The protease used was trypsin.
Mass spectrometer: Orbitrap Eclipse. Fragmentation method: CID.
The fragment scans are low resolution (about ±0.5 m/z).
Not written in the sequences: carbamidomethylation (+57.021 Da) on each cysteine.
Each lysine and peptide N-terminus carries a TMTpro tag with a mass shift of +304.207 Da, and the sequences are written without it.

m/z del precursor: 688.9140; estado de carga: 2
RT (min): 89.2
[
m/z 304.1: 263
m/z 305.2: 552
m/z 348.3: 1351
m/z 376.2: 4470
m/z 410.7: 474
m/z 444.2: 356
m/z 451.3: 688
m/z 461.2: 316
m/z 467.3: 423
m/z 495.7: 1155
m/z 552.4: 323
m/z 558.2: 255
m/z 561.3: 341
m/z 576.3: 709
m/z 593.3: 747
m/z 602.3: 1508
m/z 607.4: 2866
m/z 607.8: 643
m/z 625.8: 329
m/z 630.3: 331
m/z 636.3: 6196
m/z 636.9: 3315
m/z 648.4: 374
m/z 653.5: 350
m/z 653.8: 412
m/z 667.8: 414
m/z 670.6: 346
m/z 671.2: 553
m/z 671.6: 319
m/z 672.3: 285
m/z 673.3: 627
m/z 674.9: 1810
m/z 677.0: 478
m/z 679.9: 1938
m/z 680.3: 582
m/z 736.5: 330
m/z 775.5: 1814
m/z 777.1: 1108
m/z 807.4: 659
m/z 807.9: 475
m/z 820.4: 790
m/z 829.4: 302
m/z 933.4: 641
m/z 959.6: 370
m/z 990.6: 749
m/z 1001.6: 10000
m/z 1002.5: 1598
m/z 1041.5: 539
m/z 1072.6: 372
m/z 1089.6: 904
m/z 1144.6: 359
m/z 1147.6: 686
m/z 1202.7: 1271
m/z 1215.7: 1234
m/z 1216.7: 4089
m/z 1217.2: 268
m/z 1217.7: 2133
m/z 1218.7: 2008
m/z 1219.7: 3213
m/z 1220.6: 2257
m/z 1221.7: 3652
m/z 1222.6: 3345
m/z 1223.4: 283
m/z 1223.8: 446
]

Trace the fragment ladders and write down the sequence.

With a charge of 2+, the precursor at m/z 688.9140 amounts to 1375.813 Da as a neutral molecule.

Here is the y series, read from the C-terminus and starting from water plus a proton (19.018):
y? 444.2: +425.2 = residues not identified by this step
y? 775.5: +331.3 = residues not identified by this step
y? 1001.6: +226.1 = maybe E + P, or L/I + L/I; order not shown
From the last y ion up to MH+: 375.2 = A with the terminal +304.21

b ladder, read from the N-terminal end, beginning with a proton (1.007):
b1 376.2: +375.2 = A with the terminal +304.21
b3 602.3: +226.1 = maybe E + P, or L/I + L/I; order not shown
b4 673.3: +71.0 = A
b5 820.4: +147.1 = F
b6 933.4: +113.0 = L/I
b7 990.6: +57.2 = G
b8 1089.6: +99.0 = V
b9 1202.7: +113.1 = L/I
The last b ion falls 156.1 short of MH+ minus water, which corresponds to R

What the steps support is A{226.1}AFLGVLR; they leave the rest open. Each L may be isoleucine.

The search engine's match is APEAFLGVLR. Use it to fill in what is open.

226.1 = PE (calculated 226.095)
Its calculated mass is 1375.815 Da, and the precursor gives 1375.813.

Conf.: 99%
Peaks accounted for: a1 348.3; b1 376.2; y4 444.2; b3 602.3; b4 673.3; p-H2O²⁺ 679.9; y7 775.5; b5 820.4; b6 933.4; b7 990.6; y9 1001.6; y9 iso1 1002.5; b8 1089.6; b9 1202.7